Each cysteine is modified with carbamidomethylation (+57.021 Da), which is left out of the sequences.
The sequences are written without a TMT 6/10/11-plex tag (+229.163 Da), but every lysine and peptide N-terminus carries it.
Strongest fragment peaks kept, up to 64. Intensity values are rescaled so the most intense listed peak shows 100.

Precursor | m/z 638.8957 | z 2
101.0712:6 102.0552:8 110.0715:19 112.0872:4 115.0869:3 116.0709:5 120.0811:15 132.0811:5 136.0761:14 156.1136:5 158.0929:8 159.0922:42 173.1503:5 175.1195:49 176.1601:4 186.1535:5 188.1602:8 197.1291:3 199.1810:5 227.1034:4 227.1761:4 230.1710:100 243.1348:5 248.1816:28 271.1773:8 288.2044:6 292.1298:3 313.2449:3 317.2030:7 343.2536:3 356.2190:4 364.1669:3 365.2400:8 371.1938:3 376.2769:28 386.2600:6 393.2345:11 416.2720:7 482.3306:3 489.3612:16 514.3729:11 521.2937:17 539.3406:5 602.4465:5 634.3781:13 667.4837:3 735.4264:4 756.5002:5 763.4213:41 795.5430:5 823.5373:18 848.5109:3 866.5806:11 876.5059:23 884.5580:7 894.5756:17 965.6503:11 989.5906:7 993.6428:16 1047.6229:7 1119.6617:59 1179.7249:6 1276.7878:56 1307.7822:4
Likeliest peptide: YQIELLLR
ID confidence: 99%
Modified residues: only the fixed ones | Chemical formula: C57[13C]4H102N13[15N]O15 | Calculated mass: 1275.7754 Da | Error: +1.2 ppm | Intensity explained: 50% | Backbone bonds with an ion: 7 of 7 | From protein: Periplakin (PPL, O60437) | Residues: 355-362 | Taxon: Homo sapiens | Precursor neutral mass: 1275.777 Da
Identified fragments:
101.0712 6 imm Q
102.0552 8 imm E
110.0715 19 ?
112.0872 4 imm R-NH3
115.0869 3 ?
116.0709 5 ?
120.0811 15 ?
132.0811 5 ?
136.0761 14 imm Y
156.1136 5 ?
158.0929 8 y1-NH3
159.0922 42 ?
173.1503 5 ?
175.1195 49 y1
176.1601 4 ?
186.1535 5 ?
188.1602 8 ?
197.1291 3 ?
199.1810 5 ?
227.1034 4 ?
227.1761 4 ?
230.1710 100 cleaved tag
243.1348 5 ?
248.1816 28 ?
271.1773 8 y2-NH3
288.2044 6 y2
292.1298 3 ?
313.2449 3 ?
317.2030 7 ?
343.2536 3 ?
356.2190 4 internal IEL
364.1669 3 ?
365.2400 8 a1
371.1938 3 internal QIE
376.2769 28 ?
386.2600 6 ?
393.2345 11 b1
416.2720 7 ?
482.3306 3 ?
489.3612 16 ?
514.3729 11 y4
521.2937 17 b2
539.3406 5 ?
602.4465 5 ?
634.3781 13 b3
667.4837 3 ?
735.4264 4 a4
756.5002 5 y6
763.4213 41 b4
795.5430 5 ?
823.5373 18 ?
848.5109 3 a5
866.5806 11 ?
876.5059 23 b5
884.5580 7 y7
894.5756 17 ?
965.6503 11 ?
989.5906 7 b6
993.6428 16 ?
1047.6229 7 ?
1119.6617 59 ?
1179.7249 6 ?
1276.7878 56 precursor
1307.7822 4 ?

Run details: Species sampled: Homo sapiens. Sample conditions: strain: iPSC line with NKX2-1 GFP and SFTPC tdTomato reporters; material: iPSC-derived alveolar epithelial type 2 cells; genotype: doxycycline-inducible KRAS G12D in AAVS1; extract: whole proteome; tmt mix: doxycycline vs vehicle. Digested with trypsin. The measurements were made on Q Exactive HF-X. The software merged each recognised isotope cluster into one peak at charge 1.